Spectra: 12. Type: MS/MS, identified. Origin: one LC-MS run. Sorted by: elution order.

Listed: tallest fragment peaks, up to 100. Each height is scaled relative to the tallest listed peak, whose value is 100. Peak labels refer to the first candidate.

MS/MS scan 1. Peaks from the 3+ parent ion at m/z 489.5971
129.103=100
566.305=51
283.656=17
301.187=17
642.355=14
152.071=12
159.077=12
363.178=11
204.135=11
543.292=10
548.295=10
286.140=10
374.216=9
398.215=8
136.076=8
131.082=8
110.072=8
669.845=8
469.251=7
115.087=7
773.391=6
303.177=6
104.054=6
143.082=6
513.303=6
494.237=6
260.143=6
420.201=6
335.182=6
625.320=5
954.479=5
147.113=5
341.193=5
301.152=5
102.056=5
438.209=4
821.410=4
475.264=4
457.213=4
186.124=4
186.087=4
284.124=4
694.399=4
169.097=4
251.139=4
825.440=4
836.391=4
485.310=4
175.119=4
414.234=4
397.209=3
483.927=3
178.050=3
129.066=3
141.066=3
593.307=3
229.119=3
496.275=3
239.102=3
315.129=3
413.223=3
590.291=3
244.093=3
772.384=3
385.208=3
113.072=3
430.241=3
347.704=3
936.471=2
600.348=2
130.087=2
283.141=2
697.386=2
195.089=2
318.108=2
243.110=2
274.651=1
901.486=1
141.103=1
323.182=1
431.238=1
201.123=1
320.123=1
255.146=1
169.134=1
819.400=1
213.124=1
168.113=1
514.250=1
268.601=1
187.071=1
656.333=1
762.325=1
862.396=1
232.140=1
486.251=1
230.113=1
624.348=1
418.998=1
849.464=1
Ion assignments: 102.06 (E immonium), 104.05 (M immonium), 110.07 (H immonium), 129.10 (y_1-H2O), 130.09 (y_1-NH3), 147.11 (y_1), 168.11 (b_2-H2O), 169.10 (b_2-NH3), 186.12 (b_2), 204.14 (y_2), 283.14 (b_3-H2O), 283.66 (y_6++), 284.12 (b_3-NH3), 286.14 (internal-GDL), 301.15 (b_3), 323.18 (y_3-H2O), 341.19 (y_3), 347.70 (y_7++), 363.18 (internal-PAGH), 385.21 (internal-GDLV), 397.21 (b_4-NH3), 398.22 (y_4), 413.22 (y_8++), 414.23 (b_4), 420.20 (internal-PAGHG), 469.25 (y_5), 483.93 (p-NH3+++), 485.31 (a_5), 496.28 (b_5-NH3), 513.30 (b_5), 566.31 (y_6), 625.32 (b_6-NH3), 669.85 (y_13++), 694.40 (y_7), 773.39 (b_7), 825.44 (y_8), 901.49 (b_8), 936.47 (y_9-H2O), 954.48 (y_9)
Putative IDs:
#1 KGDLVEMKPAGHGK - 99%
Precursor mass error: -1.1 ppm
Share of listed intensity explained: 59%
Organism: Paracoccus denitrificans
Order not fixed by the main ion series: none
Probably mixed in: AAGDAVTAM[+15.9949]R (2+), giving 143.08 (b_2), 175.12 (y_1), 315.13 (b_4), 494.24 (y_4), 593.31 (y_5), 836.39 (y_8)

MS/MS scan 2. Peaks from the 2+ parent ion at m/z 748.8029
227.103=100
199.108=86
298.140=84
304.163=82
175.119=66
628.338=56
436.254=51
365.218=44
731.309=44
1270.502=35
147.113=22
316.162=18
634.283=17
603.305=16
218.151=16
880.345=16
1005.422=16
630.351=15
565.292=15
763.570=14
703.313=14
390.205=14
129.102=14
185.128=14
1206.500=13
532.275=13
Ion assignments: 175.12 (y_1), 199.11 (a_2), 227.10 (b_2), 298.14 (b_3), 304.16 (y_2), 634.28 (y_5), 731.31 (y_6-H2O), 880.35 (y_7), 1206.50 (y_11-CH4SO), 1270.50 (y_11)
Putative IDs:
#1 PEAM[+15.9949]TAMDSQDER - 90%
#2 PEAMTAM[+15.9949]DSQDER - 10%
Same sequence; the site is what is uncertain.
Precursor mass error: -0.4 ppm
Share of listed intensity explained: 61%
Organism: Paracoccus denitrificans
Order not fixed by the main ion series: P1-E2, M4-A6, M7-D8, S9-D11

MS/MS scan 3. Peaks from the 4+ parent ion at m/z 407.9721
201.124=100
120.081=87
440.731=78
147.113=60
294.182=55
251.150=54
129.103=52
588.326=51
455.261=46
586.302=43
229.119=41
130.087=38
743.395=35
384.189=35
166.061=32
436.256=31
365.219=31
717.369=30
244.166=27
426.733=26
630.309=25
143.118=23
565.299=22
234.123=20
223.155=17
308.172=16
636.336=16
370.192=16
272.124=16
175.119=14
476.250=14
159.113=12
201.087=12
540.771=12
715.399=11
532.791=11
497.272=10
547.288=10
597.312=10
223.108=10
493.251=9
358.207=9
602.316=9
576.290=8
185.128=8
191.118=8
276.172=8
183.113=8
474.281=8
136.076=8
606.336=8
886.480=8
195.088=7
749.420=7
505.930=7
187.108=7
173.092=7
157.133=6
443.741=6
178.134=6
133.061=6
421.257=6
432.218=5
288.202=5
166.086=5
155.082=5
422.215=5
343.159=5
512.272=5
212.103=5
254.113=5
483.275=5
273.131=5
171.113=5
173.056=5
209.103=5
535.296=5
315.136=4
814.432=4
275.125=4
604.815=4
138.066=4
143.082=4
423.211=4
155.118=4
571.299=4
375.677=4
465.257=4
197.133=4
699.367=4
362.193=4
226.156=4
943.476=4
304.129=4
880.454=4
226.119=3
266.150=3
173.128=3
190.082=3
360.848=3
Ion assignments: 120.08 (F immonium), 129.10 (y_1-H2O), 130.09 (y_1-NH3), 143.08 (internal-AA), 143.12 (internal-GL-CO), 147.11 (y_1), 157.13 (internal-IA-CO), 171.11 (internal-GL), 173.09 (internal-AE-CO), 183.11 (y_3++), 185.13 (internal-IA), 195.09 (internal-HG), 201.09 (internal-AE), 209.10 (internal-AH), 223.16 (a_2), 251.15 (b_2), 254.11 (internal-AEA-H2O), 272.12 (internal-AEA), 275.13 (internal-HH), 276.17 (y_2-H2O), 294.18 (y_2), 308.17 (b_3), 343.16 (internal-AEAA), 365.22 (y_3), 421.26 (b_4), 422.22 (internal-HGLN), 432.22 (b_8-NH3++), 436.26 (y_4), 440.73 (b_8++), 443.74 (y_8++), 497.27 (b_9++), 505.93 (y_14+++), 512.27 (y_9++), 532.79 (b_10++), 535.30 (b_5), 547.29 (y_5-H2O), 565.30 (y_5), 588.33 (b_6-H2O), 597.31 (b_11++), 604.82 (y_11++), 606.34 (b_6), 636.34 (y_6), 715.40 (a_7), 743.40 (b_7), 749.42 (y_7), 880.45 (b_8), 886.48 (y_8)
Putative IDs:
#1 IHGLNAHHIAEAAFK - 99%
Precursor mass error: +0.6 ppm
Share of listed intensity explained: 56%
Organism: Paracoccus denitrificans
Order not fixed by the main ion series: none

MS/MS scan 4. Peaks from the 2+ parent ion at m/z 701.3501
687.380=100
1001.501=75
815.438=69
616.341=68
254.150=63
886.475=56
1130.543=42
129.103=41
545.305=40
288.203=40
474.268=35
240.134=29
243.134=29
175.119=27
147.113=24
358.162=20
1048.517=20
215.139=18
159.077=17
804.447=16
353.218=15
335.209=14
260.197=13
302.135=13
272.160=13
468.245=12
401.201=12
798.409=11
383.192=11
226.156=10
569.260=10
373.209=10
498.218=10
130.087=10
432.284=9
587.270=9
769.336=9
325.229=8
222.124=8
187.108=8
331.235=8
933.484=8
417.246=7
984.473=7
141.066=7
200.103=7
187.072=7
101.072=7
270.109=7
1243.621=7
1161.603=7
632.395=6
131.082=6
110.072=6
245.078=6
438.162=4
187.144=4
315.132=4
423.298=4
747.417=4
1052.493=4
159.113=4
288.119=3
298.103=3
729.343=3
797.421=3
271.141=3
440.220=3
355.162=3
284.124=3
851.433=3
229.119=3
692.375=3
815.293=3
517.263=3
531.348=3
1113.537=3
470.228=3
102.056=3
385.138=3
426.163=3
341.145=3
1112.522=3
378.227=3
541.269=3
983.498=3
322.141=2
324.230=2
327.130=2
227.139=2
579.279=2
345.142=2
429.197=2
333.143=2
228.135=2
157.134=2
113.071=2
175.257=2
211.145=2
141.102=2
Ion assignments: 101.07 (Q immonium), 102.06 (E immonium), 131.08 (a_2), 141.07 (b_2-H2O), 159.08 (b_2), 175.12 (y_1), 187.07 (internal-DA), 187.14 (internal-TL-CO), 200.10 (internal-AQ), 215.14 (internal-TL), 243.13 (internal-LE), 245.08 (internal-ED), 254.15 (b_3-H2O), 271.14 (internal-AQA), 272.16 (b_3), 288.20 (y_2), 315.13 (internal-DAQ), 358.16 (internal-LED), 373.21 (a_4), 383.19 (b_4-H2O), 401.20 (b_4), 417.25 (y_3), 429.20 (internal-LEDA), 474.27 (y_4), 498.22 (b_5-H2O), 545.31 (y_5), 569.26 (b_6-H2O), 587.27 (b_6), 616.34 (y_6), 687.38 (y_7), 769.34 (b_8-NH3), 797.42 (y_8-H2O), 798.41 (y_8-NH3), 815.44 (y_8), 886.48 (y_9), 983.50 (y_10-H2O), 984.47 (y_10-NH3), 1001.50 (y_10), 1130.54 (y_11), 1243.62 (y_12)
Putative IDs:
#1 GTLEDAQAAAGEIR - 99%
Precursor mass error: -2.8 ppm
Share of listed intensity explained: 69%
Organism: Paracoccus denitrificans
Order not fixed by the main ion series: G1-T2

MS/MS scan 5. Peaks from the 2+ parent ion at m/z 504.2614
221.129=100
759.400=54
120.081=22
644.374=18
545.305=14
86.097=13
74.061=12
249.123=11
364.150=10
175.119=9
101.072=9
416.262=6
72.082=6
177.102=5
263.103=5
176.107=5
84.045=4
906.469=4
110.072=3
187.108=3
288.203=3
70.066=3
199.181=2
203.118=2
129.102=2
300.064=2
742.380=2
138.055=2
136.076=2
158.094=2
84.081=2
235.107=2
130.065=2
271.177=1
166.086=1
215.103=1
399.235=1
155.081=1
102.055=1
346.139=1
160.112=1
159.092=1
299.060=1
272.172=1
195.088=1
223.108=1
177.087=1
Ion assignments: 72.08 (V immonium), 74.06 (a_1), 84.05 (E-H2O immonium), 86.10 (L/I immonium), 101.07 (Q immonium), 102.06 (E immonium), 120.08 (F immonium), 158.09 (y_1-NH3), 175.12 (y_1), 187.11 (internal-DV-CO), 215.10 (internal-DV), 221.13 (a_2), 235.11 (internal-FD-CO), 249.12 (b_2), 263.10 (internal-FD), 271.18 (y_2-NH3), 288.20 (y_2), 346.14 (b_3-H2O), 364.15 (b_3), 399.24 (y_3-NH3), 416.26 (y_3), 545.31 (y_4), 644.37 (y_5), 742.38 (y_6-NH3), 759.40 (y_6), 906.47 (y_7)
Putative IDs:
#1 TFDVEQLR - 99%
Precursor mass error: -0.1 ppm
Share of listed intensity explained: 88%
Organism: Paracoccus denitrificans
Order not fixed by the main ion series: none

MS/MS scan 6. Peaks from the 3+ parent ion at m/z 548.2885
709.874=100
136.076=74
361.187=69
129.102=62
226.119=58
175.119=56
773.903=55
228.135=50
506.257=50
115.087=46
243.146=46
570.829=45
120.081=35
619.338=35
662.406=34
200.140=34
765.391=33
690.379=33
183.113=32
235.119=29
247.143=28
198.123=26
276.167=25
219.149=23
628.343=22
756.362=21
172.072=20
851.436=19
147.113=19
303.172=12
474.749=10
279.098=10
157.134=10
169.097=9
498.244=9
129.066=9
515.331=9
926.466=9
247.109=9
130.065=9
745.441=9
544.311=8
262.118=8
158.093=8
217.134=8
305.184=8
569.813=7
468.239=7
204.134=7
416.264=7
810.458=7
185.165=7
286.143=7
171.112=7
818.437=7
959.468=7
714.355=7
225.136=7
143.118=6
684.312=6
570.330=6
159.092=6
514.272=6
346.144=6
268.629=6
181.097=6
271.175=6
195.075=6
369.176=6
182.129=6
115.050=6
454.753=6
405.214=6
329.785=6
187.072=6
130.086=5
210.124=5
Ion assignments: 136.08 (Y immonium), 158.09 (y_1-NH3), 175.12 (y_1), 200.14 (a_2), 210.12 (b_2-H2O), 228.14 (b_2), 276.17 (y_2), 405.21 (y_3), 468.24 (b_8-H2O++), 506.26 (y_4), 619.34 (y_5), 690.38 (y_6), 818.44 (y_7)
Putative IDs:
#1 QVPHTVYQALTETR - 99%
Precursor mass error: -2.3 ppm
Share of listed intensity explained: 26%
Organism: Paracoccus denitrificans
Order not fixed by the main ion series: Q1-V2, P3-Y7

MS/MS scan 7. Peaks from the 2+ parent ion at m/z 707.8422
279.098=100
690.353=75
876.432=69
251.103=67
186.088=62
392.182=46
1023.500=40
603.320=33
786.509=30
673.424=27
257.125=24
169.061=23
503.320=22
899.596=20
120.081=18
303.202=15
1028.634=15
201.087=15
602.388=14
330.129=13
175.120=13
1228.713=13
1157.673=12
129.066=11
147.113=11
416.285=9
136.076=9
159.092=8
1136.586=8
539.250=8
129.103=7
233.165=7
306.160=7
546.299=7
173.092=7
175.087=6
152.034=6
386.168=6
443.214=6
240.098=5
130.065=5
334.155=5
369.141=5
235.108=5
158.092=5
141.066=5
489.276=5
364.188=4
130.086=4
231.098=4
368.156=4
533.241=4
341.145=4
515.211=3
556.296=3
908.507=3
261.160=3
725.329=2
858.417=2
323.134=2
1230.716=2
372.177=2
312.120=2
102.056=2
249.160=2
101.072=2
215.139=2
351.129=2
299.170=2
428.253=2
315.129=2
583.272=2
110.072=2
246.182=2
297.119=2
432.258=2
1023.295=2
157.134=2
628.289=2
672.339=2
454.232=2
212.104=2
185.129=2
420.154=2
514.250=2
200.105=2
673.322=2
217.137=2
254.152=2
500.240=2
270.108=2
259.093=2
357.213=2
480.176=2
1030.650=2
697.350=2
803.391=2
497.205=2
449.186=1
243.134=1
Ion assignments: 120.08 (F immonium), 136.08 (Y immonium), 158.09 (y_1-NH3), 159.09 (W immonium), 175.12 (y_1), 233.17 (internal-LF-CO), 251.10 (a_2), 261.16 (internal-LF), 279.10 (b_2), 306.16 (internal-FW-CO), 334.16 (internal-FW), 364.19 (a_3), 392.18 (b_3), 432.26 (y_4), 489.28 (y_5), 539.25 (b_4), 546.30 (y_6), 603.32 (y_7), 672.34 (y_8-H2O), 673.32 (y_8-NH3), 690.35 (y_8), 725.33 (b_5), 858.42 (y_9-H2O), 876.43 (y_9), 1023.50 (y_10), 1136.59 (y_11)
Putative IDs:
#1 DYLFWSGGGGTVR - 99%
Precursor mass error: +1.5 ppm
Share of listed intensity explained: 52%
Organism: Paracoccus denitrificans
Order not fixed by the main ion series: D1-Y2, G10-V12
Probably mixed in: GQAEEIIAVSIGVK (2+), giving 147.11 (y_1), 186.09 (b_2), 246.18 (y_2), 257.13 (b_3), 303.20 (y_3), 386.17 (b_4), 416.29 (y_4), 503.32 (y_5), 515.21 (b_5), 602.39 (y_6), 673.42 (y_7), 786.51 (y_8), 899.60 (y_9), 1028.63 (y_10), 1157.67 (y_11), 1228.71 (y_12)

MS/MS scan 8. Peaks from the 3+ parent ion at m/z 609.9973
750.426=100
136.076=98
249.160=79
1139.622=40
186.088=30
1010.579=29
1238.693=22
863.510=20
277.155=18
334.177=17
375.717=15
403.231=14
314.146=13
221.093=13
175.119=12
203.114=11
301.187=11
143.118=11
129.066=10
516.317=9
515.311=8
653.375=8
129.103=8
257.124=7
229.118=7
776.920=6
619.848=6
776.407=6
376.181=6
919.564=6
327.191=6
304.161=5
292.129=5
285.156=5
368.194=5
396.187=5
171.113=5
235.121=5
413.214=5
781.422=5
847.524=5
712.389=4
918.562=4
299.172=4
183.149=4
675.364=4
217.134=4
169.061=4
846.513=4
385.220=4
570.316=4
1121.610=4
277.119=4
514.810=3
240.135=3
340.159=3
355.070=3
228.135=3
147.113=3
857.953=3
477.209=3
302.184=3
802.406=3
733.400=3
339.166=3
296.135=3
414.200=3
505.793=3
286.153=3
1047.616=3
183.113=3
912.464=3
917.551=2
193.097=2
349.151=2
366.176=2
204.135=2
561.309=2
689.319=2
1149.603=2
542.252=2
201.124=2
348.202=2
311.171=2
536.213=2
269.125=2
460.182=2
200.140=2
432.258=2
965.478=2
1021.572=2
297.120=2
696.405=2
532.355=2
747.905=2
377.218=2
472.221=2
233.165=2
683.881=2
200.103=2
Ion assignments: 129.07 (internal-GA), 136.08 (Y immonium), 175.12 (y_1), 186.09 (internal-GQ), 193.10 (internal-YG-CO), 200.14 (internal-QV-CO), 201.12 (internal-VE-CO), 221.09 (internal-YG), 228.14 (internal-QV), 229.12 (internal-VE), 235.12 (internal-PH), 249.16 (a_2), 257.12 (internal-AGQ), 277.12 (internal-EF), 277.16 (b_2), 285.16 (internal-GQV), 286.15 (y_2-H2O), 292.13 (internal-YGA), 304.16 (y_2), 314.15 (internal-GAGQ), 327.19 (y_5++), 334.18 (b_3), 348.20 (internal-LPH), 349.15 (internal-YGAG), 375.72 (y_6++), 385.22 (y_3-H2O), 403.23 (y_3), 414.20 (internal-GQVE), 432.26 (y_7++), 505.79 (y_8++), 516.32 (y_4), 561.31 (y_9-H2O++), 570.32 (y_9++), 619.85 (y_10++), 653.38 (y_5), 675.36 (y_11-NH3++), 683.88 (y_11++), 712.39 (y_12++), 733.40 (y_6-NH3), 747.91 (y_13++), 750.43 (y_6), 857.95 (y_15++), 863.51 (y_7), 965.48 (b_9), 1010.58 (y_8), 1121.61 (y_9-H2O), 1139.62 (y_9), 1238.69 (y_10)
Putative IDs:
#1 IYGAGQVEFLPHIVER - 99%
Precursor mass error: +1.2 ppm
Share of listed intensity explained: 76%
Organism: Paracoccus denitrificans
Order not fixed by the main ion series: none

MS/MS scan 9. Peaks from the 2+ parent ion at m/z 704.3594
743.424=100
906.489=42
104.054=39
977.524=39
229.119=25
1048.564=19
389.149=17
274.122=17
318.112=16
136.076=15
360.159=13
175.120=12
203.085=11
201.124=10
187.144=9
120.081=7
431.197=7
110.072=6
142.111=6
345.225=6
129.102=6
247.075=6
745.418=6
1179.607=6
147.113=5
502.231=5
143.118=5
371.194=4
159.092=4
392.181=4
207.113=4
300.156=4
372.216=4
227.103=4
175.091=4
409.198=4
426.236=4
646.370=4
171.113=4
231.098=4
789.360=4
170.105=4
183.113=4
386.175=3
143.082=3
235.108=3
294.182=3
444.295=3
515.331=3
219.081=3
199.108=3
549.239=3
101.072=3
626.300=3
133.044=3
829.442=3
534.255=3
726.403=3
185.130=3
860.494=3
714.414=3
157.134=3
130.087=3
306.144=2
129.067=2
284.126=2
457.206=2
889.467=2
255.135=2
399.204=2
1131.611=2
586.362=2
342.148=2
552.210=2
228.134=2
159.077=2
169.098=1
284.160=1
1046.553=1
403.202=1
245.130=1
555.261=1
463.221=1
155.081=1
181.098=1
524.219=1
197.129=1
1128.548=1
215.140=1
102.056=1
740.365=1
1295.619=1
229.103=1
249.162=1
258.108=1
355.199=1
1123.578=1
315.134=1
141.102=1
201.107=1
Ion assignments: 104.05 (M immonium), 136.08 (Y immonium), 143.08 (internal-AA), 143.12 (internal-AV-CO), 171.11 (internal-AV), 175.09 (internal-MA-CO), 175.12 (y_1), 201.11 (internal-PM-CO), 201.12 (a_2), 203.09 (internal-MA), 207.11 (internal-AY-CO), 219.08 (internal-DM-CO), 228.13 (internal-AVG), 229.10 (internal-PM), 229.12 (b_2), 235.11 (internal-AY), 247.08 (internal-DM), 274.12 (internal-MAA), 306.14 (internal-AAY), 318.11 (internal-DMA), 342.15 (b_3-H2O), 345.23 (y_3), 360.16 (b_3), 372.22 (y_7++), 389.15 (internal-DMAA), 399.20 (internal-PMAV), 403.20 (a_4), 431.20 (b_4), 444.30 (y_4), 502.23 (b_5), 515.33 (y_5), 646.37 (y_6), 726.40 (y_7-NH3), 743.42 (y_7), 889.47 (y_8-NH3), 906.49 (y_8), 977.52 (y_9), 1048.56 (y_10), 1179.61 (y_11)
Putative IDs:
#1 LDMAAYPMAVGLR - 99%
Precursor mass error: -0.6 ppm
Share of listed intensity explained: 73%
Organism: Paracoccus denitrificans
Order not fixed by the main ion series: L1-D2, G11-L12

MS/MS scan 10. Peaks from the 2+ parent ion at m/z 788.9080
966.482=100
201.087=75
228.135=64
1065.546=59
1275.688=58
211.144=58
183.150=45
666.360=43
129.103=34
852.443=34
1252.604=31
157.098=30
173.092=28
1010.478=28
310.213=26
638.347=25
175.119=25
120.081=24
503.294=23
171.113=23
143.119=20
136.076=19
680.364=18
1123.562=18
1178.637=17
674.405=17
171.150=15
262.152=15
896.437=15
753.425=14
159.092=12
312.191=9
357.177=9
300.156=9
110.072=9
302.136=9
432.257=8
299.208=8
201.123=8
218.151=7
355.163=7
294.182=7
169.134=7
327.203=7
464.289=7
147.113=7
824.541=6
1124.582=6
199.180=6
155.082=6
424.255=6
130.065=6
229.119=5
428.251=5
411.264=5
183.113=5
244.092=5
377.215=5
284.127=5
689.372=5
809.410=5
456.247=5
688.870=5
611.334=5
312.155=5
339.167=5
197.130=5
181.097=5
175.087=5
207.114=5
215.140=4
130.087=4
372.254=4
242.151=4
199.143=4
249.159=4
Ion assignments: 136.08 (Y immonium), 143.12 (internal-AV-CO), 159.09 (W immonium), 171.11 (internal-AV), 173.09 (a_2), 175.12 (y_1), 183.15 (internal-PL-CO), 201.09 (b_2), 211.14 (internal-PL), 242.15 (internal-AAV), 262.15 (y_2), 284.13 (b_3-H2O), 294.18 (internal-TPL-H2O), 302.14 (b_3), 310.21 (internal-PLV), 312.19 (internal-TPL), 327.20 (internal-LVN), 411.26 (internal-TPLV), 424.26 (internal-PLVN), 432.26 (y_4), 503.29 (y_5), 611.33 (b_6), 638.35 (y_11++), 666.36 (y_6), 680.36 (y_12-NH3++), 688.87 (y_12++), 689.37 (y_12++ isotope), 852.44 (y_7), 966.48 (y_8), 1065.55 (y_9), 1178.64 (y_10), 1275.69 (y_11)
Putative IDs:
#1 AETPLVNWYAAVSR - 99%
Precursor mass error: -2.0 ppm
Share of listed intensity explained: 62%
Organism: Paracoccus denitrificans
Order not fixed by the main ion series: A1-E2, A11-V12

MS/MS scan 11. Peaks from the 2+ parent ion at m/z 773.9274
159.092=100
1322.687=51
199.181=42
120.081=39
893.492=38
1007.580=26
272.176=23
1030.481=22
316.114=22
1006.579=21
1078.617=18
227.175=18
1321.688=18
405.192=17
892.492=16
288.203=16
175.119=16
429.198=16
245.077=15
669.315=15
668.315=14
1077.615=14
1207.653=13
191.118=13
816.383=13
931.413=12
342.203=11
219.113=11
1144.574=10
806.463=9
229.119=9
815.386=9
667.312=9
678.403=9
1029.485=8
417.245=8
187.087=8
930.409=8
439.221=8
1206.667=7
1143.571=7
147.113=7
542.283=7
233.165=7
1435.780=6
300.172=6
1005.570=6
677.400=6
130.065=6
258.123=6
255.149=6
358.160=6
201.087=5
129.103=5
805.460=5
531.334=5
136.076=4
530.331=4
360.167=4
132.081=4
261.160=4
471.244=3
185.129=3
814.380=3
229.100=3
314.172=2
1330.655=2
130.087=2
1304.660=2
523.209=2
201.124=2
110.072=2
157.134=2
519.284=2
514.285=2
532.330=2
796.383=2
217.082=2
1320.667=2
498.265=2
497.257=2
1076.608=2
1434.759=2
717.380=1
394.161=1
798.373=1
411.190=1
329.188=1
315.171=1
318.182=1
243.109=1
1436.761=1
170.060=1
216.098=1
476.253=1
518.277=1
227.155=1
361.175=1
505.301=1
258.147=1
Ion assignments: 120.08 (F immonium), 175.12 (y_1), 199.18 (a_2), 227.18 (b_2), 288.20 (y_2), 314.17 (internal-EAL), 316.11 (internal-DEA), 342.20 (b_3), 358.16 (internal-LDE), 417.25 (y_3), 429.20 (internal-LDEA), 471.24 (b_4), 476.25 (internal-LSQF), 514.29 (a_5), 530.33 (y_4), 542.28 (b_5), 677.40 (y_5), 717.38 (y_12++), 805.46 (y_6), 892.49 (y_7), 1005.57 (y_8), 1076.61 (y_9), 1320.67 (y_11)
Putative IDs:
#1 ILDEALSQFLELR - 99%
Precursor mass error: -0.0 ppm
Share of listed intensity explained: 27%
Organism: Paracoccus denitrificans
Order not fixed by the main ion series: none
Probably mixed in: FAWIVDFPMYEK (2+), giving 147.11 (y_1), 219.11 (b_2), 405.19 (b_3), 439.22 (y_3), 518.28 (b_4), 667.31 (y_5), 814.38 (y_6)

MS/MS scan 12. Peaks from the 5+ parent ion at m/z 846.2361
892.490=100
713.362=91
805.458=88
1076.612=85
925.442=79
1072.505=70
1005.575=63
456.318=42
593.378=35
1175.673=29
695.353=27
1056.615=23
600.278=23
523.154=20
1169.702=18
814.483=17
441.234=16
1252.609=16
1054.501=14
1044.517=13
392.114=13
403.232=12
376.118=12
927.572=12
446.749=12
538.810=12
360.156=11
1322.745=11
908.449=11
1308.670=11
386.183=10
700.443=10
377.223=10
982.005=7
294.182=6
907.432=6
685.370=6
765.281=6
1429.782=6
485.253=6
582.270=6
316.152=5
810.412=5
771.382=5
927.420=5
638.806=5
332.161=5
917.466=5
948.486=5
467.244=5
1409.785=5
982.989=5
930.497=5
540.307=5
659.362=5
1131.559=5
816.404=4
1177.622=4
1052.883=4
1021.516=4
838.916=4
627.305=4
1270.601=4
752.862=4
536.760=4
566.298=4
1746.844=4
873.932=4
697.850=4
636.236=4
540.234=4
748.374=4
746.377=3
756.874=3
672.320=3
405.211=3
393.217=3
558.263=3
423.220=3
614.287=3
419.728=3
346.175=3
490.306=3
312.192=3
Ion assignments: 294.18 (internal-PTI-H2O), 312.19 (internal-PTI), 316.15 (internal-TVD), 346.18 (internal-FPT), 360.16 (internal-PDF), 386.18 (b_3), 403.23 (y_7++), 405.21 (internal-ASFV), 441.23 (internal-PTIE), 446.75 (y_8++), 456.32 (y_4), 467.24 (b_4-H2O), 485.25 (b_4), 536.76 (b_9++), 538.81 (y_10++), 540.31 (internal-PTIEV), 558.26 (internal-PDTLM), 582.27 (b_5-H2O), 593.38 (y_5), 600.28 (b_5), 685.37 (a_6), 695.35 (b_6-H2O), 713.36 (b_6), 756.87 (b_13++), 805.46 (y_7), 810.41 (b_7), 892.49 (y_8), 907.43 (b_8-H2O), 925.44 (b_8), 1005.58 (y_9), 1044.52 (a_9), 1054.50 (b_9-H2O), 1072.51 (b_9), 1076.61 (y_10), 1175.67 (y_11), 1252.61 (b_11-H2O), 1270.60 (b_11), 1308.67 (y_24++), 1322.75 (y_12), 1409.79 (y_13)
Putative IDs:
#1 FHTVDLPDFPTIEVYTTRPDTLMGASFVALSPDHPLVK - 99%
Precursor mass error: +1.0 ppm
Share of listed intensity explained: 76%
Organism: Paracoccus denitrificans
Order not fixed by the main ion series: F1-T3, P10-T11, I12-E13, Y15-A25, P32-D33, P35-K38
Probably mixed in: DM[+15.9949]EMLEINPLIVMK (2+), giving 377.22 (y_3), 392.11 (b_3), 490.31 (y_4), 523.15 (b_4), 636.24 (b_5), 700.44 (y_6), 765.28 (b_6), 814.48 (y_7), 927.57 (y_8), 1056.62 (y_9), 1169.70 (y_10), 1429.78 (y_12)

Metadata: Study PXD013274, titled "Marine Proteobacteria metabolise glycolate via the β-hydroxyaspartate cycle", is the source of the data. This one is from Paracoccus denitrificans PD1222. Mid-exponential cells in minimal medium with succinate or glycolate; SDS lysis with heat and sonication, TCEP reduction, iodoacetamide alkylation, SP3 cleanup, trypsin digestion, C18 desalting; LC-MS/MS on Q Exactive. Sample details: strain: PD1222; material: cells; time: mid-exponential phase; extract: SDS lysate, tryptic peptides (SP3). The protease here was trypsin. The instrument was Q Exactive.